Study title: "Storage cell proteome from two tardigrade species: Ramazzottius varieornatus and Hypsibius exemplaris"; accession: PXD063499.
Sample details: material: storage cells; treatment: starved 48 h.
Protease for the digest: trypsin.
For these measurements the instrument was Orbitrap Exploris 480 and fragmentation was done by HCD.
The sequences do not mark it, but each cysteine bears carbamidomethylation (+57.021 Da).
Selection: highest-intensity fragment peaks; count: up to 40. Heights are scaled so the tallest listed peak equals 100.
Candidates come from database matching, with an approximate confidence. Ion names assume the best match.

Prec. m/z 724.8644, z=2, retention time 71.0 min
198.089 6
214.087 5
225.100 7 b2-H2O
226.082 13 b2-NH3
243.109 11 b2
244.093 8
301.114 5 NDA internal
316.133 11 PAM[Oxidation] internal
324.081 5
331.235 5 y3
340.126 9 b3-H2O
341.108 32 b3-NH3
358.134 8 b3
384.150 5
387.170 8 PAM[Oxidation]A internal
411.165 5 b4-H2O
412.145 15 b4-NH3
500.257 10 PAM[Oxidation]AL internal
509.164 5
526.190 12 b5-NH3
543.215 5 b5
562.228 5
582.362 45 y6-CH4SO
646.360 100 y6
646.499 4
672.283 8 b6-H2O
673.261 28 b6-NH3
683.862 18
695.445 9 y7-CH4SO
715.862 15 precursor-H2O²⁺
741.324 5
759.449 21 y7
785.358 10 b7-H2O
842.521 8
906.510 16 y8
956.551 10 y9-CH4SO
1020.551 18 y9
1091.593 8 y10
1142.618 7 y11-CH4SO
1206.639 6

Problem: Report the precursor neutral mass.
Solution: It is 1447.714 Da, since (m/z − 1.00728) × 2 gives that value.

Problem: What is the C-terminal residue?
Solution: Lysine, symbol K.

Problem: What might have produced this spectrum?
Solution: QNDANFIPAM[Oxidation]ALK (prob. 99%)

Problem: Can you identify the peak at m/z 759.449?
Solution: m/z 759.449 is due to y7, that is, the last 7 residues (IPAMALK), charge 1+.

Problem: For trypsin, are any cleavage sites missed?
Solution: Zero missed sites.

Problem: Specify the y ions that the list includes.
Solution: y3, y6, y7, y8, y9 and y10.